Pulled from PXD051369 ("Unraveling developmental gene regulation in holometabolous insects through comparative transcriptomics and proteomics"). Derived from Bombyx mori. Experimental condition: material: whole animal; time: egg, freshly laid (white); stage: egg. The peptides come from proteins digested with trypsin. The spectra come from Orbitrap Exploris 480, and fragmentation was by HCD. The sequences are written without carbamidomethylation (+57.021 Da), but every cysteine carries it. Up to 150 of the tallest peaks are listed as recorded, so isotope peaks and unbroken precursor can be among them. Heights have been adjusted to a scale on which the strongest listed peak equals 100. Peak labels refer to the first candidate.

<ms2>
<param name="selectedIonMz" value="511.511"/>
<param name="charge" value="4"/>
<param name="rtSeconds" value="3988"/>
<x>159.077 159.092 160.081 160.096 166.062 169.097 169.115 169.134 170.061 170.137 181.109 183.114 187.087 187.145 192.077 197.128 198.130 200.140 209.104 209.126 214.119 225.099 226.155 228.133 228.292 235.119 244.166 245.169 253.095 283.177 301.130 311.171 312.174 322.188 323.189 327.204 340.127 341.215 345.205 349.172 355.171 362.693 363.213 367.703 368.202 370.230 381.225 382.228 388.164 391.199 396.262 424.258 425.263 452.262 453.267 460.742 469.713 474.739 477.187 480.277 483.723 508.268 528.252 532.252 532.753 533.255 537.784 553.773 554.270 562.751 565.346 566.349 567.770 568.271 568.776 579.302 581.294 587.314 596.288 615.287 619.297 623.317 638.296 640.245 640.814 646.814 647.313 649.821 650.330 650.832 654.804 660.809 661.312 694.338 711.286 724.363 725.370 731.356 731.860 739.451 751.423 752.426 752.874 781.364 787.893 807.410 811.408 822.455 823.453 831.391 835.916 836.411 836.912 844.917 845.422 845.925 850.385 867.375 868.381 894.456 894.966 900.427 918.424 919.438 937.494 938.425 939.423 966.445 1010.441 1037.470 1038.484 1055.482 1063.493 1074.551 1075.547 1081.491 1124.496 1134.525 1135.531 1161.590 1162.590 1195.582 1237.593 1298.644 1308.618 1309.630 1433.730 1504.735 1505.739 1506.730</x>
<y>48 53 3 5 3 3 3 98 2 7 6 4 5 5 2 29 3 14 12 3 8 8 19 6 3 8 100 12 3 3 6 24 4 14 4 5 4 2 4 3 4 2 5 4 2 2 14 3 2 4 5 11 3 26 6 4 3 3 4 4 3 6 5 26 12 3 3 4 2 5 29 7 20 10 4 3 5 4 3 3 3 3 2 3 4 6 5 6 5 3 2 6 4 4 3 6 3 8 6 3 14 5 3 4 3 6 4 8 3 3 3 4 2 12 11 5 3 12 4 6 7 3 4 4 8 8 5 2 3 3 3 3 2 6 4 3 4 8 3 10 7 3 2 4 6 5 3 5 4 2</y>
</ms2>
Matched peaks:
ion	m/z
b2+	159.077
imm(W)	159.092
b2+ isotope	160.081
imm(W) isotope	160.096
int. AP	169.097
int. PV-CO	169.134
int. PV-CO isotope	170.137
int. AH-CO	181.109
int. PV	197.128
int. PV isotope	198.130
int. AH	209.104
int. VN	214.119
int. HS	225.099
y2-H2O+	226.155
a3+	228.133
int. HP	235.119
y2+	244.166
y2+ isotope	245.169
int. HD	253.095
y5++	283.177
int. YH	301.130
int. PVN	311.171
int. PVN isotope	312.174
int. LAH	322.188
int. LAH isotope	323.189
int. VNL	327.204
int. SHD	340.127
y3-H2O+	363.213
y6-NH3++	367.703
y6-NH3++ isotope	368.202
y3+	381.225
y3+ isotope	382.228
int. YHS	388.164
int. NLY	391.199
int. PVNL	424.258
int. PVNL isotope	425.263
y4+	452.262
y4+ isotope	453.267
y8-NH3++	460.742
int. HSHD	477.187
int. WLAH	508.268
y9++	537.784
b10++	553.773
b10++ isotope	554.270
y5+	565.346
y5+ isotope	566.349
y10++	581.294
b12-NH3++	638.296
y11-H2O++	640.814
b12++	646.814
b12++ isotope	647.313
y11++	649.821
y12++	731.356
y12++ isotope	731.860
y6+	751.423
y6+ isotope	752.426
y13++	787.893
y7+	822.455
y7+ isotope	823.453
y14-H2O++	835.916
y14-NH3++	836.411
y14-NH3++ isotope	836.912
y14++	844.917
y14++ isotope	845.422
y14++ 2nd isotope	845.925
y15++	894.456
y15++ isotope	894.966
b16++	900.427
y8+	937.494
y9+	1074.551
y9+ isotope	1075.547
y10+	1161.590
y10+ isotope	1162.590
y11+	1298.644
Candidates:
1) SAPVNLYHSHDAWLAHPK (99%)
Calculated monoisotopic mass: 2042.0122 Da | Species: Bombyx mori